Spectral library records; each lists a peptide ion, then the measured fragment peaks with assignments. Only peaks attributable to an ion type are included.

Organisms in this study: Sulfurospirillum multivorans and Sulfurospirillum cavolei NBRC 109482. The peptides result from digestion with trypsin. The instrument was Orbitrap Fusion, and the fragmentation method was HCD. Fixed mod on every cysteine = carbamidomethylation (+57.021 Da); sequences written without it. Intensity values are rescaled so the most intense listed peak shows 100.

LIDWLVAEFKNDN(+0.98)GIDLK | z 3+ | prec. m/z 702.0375
120.081	13	immonium F
129.102	25	y1-H2O
130.086	6	y1-NH3
147.113	17	y1
159.092	15	immonium W
171.113	4	int(VA)
185.165	6	int(LV-CO)
199.181	100	a2
201.123	5	int(ID-CO)
213.160	6	int(LV)
227.175	25	b2
229.118	3	int(ID)
260.197	34	y2
272.176	5	int(WL-CO)
274.119	14	int(DW-CO)
276.170	5	int(FK)
300.155	5	int(VAE)
300.171	8	int(WL)
302.113	47	int(DW)
342.202	19	b3
375.224	9	y3
415.198	41	int(IDW)
500.287	7	a4
514.267	10	int(DWLV)
528.282	8	b4
545.330	20	y5
582.799	6	y10++
660.357	15	y6
682.839	13	y12++
732.373	20	y13++
775.384	5	y7
788.916	17	y14++
881.957	9	y15++
889.427	17	y8
939.469	33	y16++
996.010	6	y17++
1017.521	8	y9
1164.591	10	y10
1293.636	6	y11
1364.671	17	y12
1463.741	6	y13
Confidence in the match: 99%

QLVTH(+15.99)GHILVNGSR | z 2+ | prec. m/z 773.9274
110.071	3	immonium H
173.129	2	int(VT-CO)
175.119	10	y1
201.123	2	int(VT)
214.155	13	a2
224.139	6	b2-H2O
242.150	9	b2
255.109	3	int(TH(+15.99))
319.172	8	y3
323.208	3	b3-H2O
324.191	3	b3-NH3
341.218	7	b3
354.177	3	int(VTH(+15.99))
425.239	3	b4-NH3
433.216	20	y4
532.284	20	y5
544.784	3	y10-NH3++
553.297	4	y10++
577.310	2	b5-H2O
603.821	16	y11++
645.369	34	y6
653.355	28	y12++
709.899	6	y13++
758.453	14	y7
764.922	70	prec-H2O++
765.418	100	prec-NH3++
885.458	7	b8-NH3
895.512	6	y8
952.533	13	y9
998.541	8	b9-NH3
1088.560	8	y10-NH3
1097.612	4	b10-NH3
1105.588	5	y10
1206.634	17	y11
1305.704	17	y12
Confidence in the match: 90%

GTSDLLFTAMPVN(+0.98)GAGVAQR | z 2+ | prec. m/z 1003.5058
159.076	2	b2
175.119	4	y1
199.180	2	int(LL-CO)
227.175	3	int(LL)
303.177	2	y2
304.114	2	int(TSD)
316.150	5	int(SDL)
342.202	1	int(DLL)
343.125	4	b4-H2O
361.135	7	b4
374.215	5	y3
429.234	3	int(SDLL)
446.225	5	a5
456.209	9	b5-H2O
474.219	11	b5
485.260	2	y10++
530.305	4	y5
559.309	3	a6
569.293	8	b6-H2O
587.304	8	b6
601.342	2	y6
658.364	53	y7
706.377	2	a7
716.361	4	b7-H2O
734.373	3	b7
773.391	21	y8
817.409	4	b8-H2O
835.420	2	b8
872.459	2	y9
888.446	9	b9-H2O
906.457	4	b9
952.489	2	y10-NH3
969.511	100	y10
1019.487	5	b10-H2O
1037.498	2	b10
1100.552	33	y11
1171.589	25	y12
1272.637	30	y13
1419.706	23	y14
1532.791	5	y15
1533.792	5	y15 13C
Confidence in the match: 99%